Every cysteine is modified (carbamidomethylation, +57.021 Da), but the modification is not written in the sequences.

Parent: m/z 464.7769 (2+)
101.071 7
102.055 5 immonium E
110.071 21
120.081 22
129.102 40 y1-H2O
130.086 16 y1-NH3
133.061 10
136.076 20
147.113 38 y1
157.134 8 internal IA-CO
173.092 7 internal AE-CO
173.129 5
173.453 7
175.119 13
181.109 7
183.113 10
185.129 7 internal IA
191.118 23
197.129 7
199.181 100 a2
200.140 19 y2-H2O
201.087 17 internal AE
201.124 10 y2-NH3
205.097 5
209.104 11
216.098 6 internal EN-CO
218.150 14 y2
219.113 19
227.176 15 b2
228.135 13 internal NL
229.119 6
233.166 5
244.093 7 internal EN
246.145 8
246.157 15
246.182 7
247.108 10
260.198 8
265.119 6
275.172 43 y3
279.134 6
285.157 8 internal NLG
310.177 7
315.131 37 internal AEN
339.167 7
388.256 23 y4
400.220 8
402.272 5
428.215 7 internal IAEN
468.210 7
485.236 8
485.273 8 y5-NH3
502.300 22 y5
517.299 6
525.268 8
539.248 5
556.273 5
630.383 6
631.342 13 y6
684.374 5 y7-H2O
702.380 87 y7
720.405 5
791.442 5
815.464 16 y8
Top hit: IIAENLGAK
Confidence: near certain
PTMs: none; Elemental formula: C41H73N11O13; Explained intensity: 64%; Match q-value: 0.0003; Neutral mass: 927.539 Da

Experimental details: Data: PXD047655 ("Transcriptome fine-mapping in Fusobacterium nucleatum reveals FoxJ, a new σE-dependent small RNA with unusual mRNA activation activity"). Taxon: Fusobacterium nucleatum subsp. nucleatum ATCC 23726. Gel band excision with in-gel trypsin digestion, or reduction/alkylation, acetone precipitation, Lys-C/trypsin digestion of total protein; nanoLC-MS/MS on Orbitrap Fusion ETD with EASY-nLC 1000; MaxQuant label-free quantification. Sample conditions: strain: ATCC 23726; material: cells; genome: NZ_CP028109.1. Digest: trypsin. For these measurements the instrument was Orbitrap Fusion and fragmentation was done by HCD.